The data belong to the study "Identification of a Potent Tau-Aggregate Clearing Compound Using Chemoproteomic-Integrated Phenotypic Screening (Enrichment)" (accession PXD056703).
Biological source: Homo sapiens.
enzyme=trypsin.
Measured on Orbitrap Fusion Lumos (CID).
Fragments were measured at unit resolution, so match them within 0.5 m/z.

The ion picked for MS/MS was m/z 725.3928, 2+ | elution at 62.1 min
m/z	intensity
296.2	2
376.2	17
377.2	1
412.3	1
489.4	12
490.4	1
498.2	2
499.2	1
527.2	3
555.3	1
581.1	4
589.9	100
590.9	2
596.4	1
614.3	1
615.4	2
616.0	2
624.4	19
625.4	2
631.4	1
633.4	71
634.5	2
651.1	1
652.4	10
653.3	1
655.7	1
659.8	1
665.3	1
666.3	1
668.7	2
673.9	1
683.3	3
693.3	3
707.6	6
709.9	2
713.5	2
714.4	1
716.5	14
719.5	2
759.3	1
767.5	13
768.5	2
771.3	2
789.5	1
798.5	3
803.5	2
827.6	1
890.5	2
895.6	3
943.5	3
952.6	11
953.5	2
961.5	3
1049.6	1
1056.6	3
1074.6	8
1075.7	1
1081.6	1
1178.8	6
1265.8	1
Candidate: IASPEGQDYLK(tmt)
Confidence: high
Alternative assignments: none close
Formula: C62[13C]4H105N14[15N]O21
Share of listed intensity explained: 83%
Cleavages seen: 8 of 10
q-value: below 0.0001
Species: Homo sapiens
Order not fixed by the main ion series: I1-A2, P4-E5
Fragment matches: y1 (376.2), y1 iso1 (377.2), y2 (489.4), y2 iso1 (490.4), b5 (498.2), y8^2 (589.9), y9-18^2 (624.4), y9^2 (633.4), y3 (652.4), y3 iso1 (653.3), b7 (683.3), p-18^2 (716.5), y4 (767.5), y4 iso1 (768.5), b8 (798.5), y5 (895.6), b9-18 (943.5), y6 (952.6), y6 iso1 (953.5), b9 (961.5), b10-18 (1056.6), b10 (1074.6), b10 iso1 (1075.7), y8 (1178.8)